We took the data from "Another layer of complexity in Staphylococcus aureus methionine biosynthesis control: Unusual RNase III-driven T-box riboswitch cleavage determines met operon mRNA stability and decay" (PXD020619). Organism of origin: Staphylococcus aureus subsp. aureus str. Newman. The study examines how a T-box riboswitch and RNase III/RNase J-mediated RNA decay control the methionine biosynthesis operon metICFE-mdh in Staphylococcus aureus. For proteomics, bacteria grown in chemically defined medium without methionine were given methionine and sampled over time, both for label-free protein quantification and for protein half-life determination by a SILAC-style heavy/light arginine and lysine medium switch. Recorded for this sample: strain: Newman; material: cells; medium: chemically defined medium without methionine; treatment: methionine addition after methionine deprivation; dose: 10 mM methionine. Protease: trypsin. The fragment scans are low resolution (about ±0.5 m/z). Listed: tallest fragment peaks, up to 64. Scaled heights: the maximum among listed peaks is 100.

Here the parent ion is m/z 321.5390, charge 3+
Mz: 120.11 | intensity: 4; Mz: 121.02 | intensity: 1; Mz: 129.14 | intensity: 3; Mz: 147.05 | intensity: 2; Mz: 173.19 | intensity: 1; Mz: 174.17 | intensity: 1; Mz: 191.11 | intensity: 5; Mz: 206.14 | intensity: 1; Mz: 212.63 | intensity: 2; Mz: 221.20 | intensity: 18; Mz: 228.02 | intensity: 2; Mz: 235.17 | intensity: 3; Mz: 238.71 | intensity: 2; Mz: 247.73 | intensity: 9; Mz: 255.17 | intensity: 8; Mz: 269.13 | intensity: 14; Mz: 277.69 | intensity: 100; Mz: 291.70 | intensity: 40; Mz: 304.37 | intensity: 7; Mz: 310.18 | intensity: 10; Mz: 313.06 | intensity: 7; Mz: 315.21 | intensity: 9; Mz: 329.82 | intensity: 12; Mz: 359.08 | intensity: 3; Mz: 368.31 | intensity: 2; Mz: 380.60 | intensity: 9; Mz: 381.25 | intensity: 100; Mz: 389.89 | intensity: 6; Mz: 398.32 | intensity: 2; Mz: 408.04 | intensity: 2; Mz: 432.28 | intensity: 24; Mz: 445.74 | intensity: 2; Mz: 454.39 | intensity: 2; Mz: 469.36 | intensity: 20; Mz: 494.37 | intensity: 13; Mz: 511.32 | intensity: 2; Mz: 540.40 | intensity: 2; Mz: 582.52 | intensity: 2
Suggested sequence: VKQLLAYK
Match confidence: 99%
Alternative assignments: none close
Molecular formula: C46H79N11O11
Precursor mass error: -0.9 ppm
Share of listed intensity explained: 53%
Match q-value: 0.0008
From protein: Large ribosomal subunit protein bL35 (rpmI, A6QHL3)
Location: 58-65
Protein's organism: Staphylococcus aureus
Neutral mass: 961.595 Da
Fragment assignments: 129.14 [y1-H2O] | 147.05 [y1] | 191.11 [y3(2+)] | 235.17 [b4(2+)] | 247.73 [y4(2+)] | 291.70 [b5(2+)] | 304.37 [y5(2+)] | 310.18 [y2] | 381.25 [y3] | 432.28 [y7(2+)] | 469.36 [b4] | 494.37 [y4] | 582.52 [b5]